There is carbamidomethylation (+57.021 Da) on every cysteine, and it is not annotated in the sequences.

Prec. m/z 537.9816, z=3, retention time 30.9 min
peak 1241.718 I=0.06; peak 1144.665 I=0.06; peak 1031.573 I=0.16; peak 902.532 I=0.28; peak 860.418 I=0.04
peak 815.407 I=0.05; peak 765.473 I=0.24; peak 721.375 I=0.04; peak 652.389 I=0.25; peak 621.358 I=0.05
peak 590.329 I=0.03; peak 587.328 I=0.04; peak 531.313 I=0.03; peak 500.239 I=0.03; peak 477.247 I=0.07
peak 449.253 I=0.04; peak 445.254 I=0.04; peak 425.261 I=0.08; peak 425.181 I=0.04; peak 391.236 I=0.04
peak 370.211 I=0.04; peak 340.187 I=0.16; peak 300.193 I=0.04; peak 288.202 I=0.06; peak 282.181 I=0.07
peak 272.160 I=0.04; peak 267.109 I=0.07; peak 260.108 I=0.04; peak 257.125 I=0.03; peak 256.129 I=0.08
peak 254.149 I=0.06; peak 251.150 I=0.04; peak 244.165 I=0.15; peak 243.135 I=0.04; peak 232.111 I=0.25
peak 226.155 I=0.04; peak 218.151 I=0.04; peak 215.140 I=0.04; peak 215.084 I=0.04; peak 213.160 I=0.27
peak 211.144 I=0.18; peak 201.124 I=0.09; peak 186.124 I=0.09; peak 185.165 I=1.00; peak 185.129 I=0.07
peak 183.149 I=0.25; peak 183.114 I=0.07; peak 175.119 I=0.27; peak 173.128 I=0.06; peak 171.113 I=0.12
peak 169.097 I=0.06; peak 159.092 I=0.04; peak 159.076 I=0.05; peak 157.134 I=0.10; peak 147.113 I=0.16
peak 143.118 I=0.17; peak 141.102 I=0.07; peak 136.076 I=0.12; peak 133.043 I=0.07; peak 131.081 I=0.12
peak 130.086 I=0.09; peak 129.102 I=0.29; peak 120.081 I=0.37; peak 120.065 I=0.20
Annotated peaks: 175.119 y1 +R, 288.202 y2 +I, 425.261 y3 +H, 652.389 y5 +NL, 765.473 y6 +I, 902.532 y7 +H, 1031.573 y8 +E, 1144.665 y9 +L, 1241.718 y10 +P, 621.358 y10^2+, 213.160 b2 +VL, 300.193 b3 +S, 282.181 b3-18, 185.165 a2, 254.149 int. LSA-18, 256.129 int. SAP, 272.160 int. LSA, 340.187 int. PLE, 477.247 int. PLEH, 590.329 int. PLEHI
Best match: VLSAPLEHINLHIR
Confidence: very high, 99%
Competing matches: none
Calculated mass: 1610.9257 Da
Error: -1.7 ppm
Cleavages seen: 11 of 13
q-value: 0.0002
From protein: alpha-glucosidase (SI, A0A8V0X7U5)
Residues: 1657-1670
Species: Gallus gallus
Measured neutral mass: 1610.923 Da
Residues the ladder does not order: V1-L2, N10-L11

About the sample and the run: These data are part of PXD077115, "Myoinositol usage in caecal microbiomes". The material is from Gallus gallus. The study asks how gut bacteria of laying hens use myo-inositol, using anaerobic enrichment cultures from ileal and caecal digesta of three hens grown in minimal medium without myo-inositol, with unlabelled myo-inositol or with 13C-labelled myo-inositol. Cultures were sampled over a 36 h time course for metaproteomics with protein stable-isotope probing and 13C-NMR metabolomics. Experimental condition: material: enrichment culture cell pellet from caecal digesta; treatment: 13C-labelled myo-inositol, 1 mM; dose: 1 mM; time: 8 hour incubation; medium: anaerobic minimal medium, 39 °C. The proteins were cleaved with trypsin. MS2 spectra: HCD, acquired on Q Exactive HF.